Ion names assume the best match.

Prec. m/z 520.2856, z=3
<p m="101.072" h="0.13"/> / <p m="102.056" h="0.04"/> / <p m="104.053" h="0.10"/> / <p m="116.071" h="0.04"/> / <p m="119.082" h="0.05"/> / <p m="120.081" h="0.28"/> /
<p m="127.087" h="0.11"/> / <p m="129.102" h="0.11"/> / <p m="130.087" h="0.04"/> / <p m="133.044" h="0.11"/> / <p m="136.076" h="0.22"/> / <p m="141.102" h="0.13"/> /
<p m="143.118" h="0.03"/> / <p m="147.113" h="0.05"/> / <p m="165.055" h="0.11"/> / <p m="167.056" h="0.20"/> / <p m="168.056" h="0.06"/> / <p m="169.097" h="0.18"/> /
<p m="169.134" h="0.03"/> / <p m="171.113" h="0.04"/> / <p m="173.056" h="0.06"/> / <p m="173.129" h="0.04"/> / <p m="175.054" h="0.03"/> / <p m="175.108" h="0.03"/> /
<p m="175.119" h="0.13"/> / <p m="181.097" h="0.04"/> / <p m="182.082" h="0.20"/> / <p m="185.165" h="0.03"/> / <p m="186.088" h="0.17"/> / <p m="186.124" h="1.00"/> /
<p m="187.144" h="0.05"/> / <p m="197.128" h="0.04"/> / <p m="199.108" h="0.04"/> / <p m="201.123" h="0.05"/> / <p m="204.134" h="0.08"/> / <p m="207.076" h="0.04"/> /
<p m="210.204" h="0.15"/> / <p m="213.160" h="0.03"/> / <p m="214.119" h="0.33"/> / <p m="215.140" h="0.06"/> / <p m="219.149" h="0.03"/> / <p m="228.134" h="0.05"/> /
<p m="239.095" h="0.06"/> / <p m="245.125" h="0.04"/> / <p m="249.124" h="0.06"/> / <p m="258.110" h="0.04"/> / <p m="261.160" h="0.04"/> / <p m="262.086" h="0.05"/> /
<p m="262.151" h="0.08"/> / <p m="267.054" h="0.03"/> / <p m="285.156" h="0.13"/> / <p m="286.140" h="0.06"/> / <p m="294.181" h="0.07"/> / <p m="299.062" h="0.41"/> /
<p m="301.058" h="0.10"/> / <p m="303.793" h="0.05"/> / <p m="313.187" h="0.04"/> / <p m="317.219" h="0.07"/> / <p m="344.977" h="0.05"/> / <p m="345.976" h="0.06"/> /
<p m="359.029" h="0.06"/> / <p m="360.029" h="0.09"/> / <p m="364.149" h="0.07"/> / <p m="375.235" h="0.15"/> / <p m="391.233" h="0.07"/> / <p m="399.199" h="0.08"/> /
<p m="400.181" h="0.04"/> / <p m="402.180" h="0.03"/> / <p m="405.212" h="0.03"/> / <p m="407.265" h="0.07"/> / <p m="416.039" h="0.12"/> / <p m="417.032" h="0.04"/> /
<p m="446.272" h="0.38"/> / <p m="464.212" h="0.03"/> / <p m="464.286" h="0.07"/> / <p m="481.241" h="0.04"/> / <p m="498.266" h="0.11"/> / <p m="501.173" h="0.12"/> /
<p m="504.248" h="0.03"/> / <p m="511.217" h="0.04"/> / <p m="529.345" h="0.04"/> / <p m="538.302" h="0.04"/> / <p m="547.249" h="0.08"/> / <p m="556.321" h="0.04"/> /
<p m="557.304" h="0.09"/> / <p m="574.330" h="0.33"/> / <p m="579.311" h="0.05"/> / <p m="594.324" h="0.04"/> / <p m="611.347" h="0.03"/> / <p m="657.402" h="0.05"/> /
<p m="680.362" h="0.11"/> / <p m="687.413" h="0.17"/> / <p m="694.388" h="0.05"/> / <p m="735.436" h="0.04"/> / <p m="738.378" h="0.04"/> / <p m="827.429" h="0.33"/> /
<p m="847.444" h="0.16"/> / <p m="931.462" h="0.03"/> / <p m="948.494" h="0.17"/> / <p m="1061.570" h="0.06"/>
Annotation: Q immonium at 101.07, C(cam) immonium at 133.04, y1 at 175.12, a2 at 186.12, b2 at 214.12, y2-17 at 245.13, y2 at 262.15, int VGQ at 285.16, int LQA at 313.19, y3 at 375.24, b4 at 399.20, int C(+57.02)LQ at 402.18, y4 at 446.27, b5-17 at 481.24, b5 at 498.27, y5-18 at 556.32, y5-17 at 557.30, y5 at 574.33, b6-17 at 594.32, b6 at 611.35, y6 at 687.41, b7-18 at 694.39, y7 at 847.44, y8-17 at 931.46, y8 at 948.49, y9 at 1061.57
Proposed sequence: NVGQVITC(+57.02)LQALSR - very high
PTMs: carbamidomethylation on C8; Chemical formula: C65H115N21O21S; Error: +3.4 ppm; Cleavages seen: 11 of 13; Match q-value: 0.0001; Protein match: Myophilin-like isoform X1 (LOC116302598, A0A6P8IMJ4); Residues: 121-134; Peptide ends: one end was not made by the enzyme

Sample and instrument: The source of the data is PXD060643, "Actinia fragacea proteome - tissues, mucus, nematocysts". In terms of species, the sample is from Actinia fragacea. Conditions of this sample: extract: SDT buffer protein extract, trypsin digest. The digestion used trypsin. The instrument in this experiment was Q Exactive HF; ions were fragmented by HCD.